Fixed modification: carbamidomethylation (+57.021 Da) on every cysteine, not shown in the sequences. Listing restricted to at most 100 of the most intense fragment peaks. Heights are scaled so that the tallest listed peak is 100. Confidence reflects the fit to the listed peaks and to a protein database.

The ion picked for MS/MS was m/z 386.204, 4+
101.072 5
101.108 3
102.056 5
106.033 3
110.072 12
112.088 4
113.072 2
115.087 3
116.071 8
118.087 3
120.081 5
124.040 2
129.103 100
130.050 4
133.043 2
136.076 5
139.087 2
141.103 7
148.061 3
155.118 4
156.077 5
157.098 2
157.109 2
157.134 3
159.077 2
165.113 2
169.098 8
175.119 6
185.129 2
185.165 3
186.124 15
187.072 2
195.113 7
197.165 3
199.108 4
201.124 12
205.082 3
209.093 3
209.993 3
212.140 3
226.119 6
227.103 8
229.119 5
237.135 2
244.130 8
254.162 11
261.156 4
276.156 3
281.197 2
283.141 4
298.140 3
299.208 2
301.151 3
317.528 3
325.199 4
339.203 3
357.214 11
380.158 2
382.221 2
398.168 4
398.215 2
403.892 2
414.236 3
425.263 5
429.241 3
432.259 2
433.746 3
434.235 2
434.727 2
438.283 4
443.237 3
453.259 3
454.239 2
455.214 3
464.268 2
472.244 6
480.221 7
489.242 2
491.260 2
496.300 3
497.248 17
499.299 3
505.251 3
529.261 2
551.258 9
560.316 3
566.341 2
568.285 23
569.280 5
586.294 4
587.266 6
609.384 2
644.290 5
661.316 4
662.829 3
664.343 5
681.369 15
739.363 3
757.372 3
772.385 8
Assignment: KDIDDGKIAPRQDA
Match confidence: very strong
PTMs: none | Formula: C64H108N20O24 | Calculated monoisotopic mass: 1540.7845 Da | Bond coverage: 11 of 13 | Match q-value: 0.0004
What each peak is: 205.082 -> y2, 489.242 -> y4, 586.294 -> y5, 244.130 -> b2, 357.214 -> b3, 472.244 -> b4, 587.266 -> b5, 644.290 -> b6, 772.385 -> b7, 443.237 -> b8 2+, 403.892 -> b11 3+, 187.072 -> y2-H2O, 568.285 -> y5-H2O, 226.119 -> b2-H2O, 227.103 -> b2-NH3, 339.203 -> b3-H2O, 455.214 -> b4-NH3, 434.235 -> b8-H2O 2+, 434.727 -> b8-NH3 2+, 101.108 -> a1, 299.208 -> internal-GKI, 301.151 -> internal-DGK, 325.199 -> internal-APR, 382.221 -> internal-PRQ, 414.236 -> internal-DGKI, 438.283 -> internal-IAPR, 453.259 -> internal-APRQ, 497.248 -> internal-PRQD, 101.072 -> imm. Q, 112.088 -> imm. R-NH3

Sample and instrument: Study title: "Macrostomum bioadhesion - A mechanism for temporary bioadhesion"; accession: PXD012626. Organism: Macrostomum lignano. The sample: strain: DV1; material: tail tissue; extract: deglycosylated. Cleaved with Lys-N. Mass spectrometer Q Exactive, fragmentation HCD.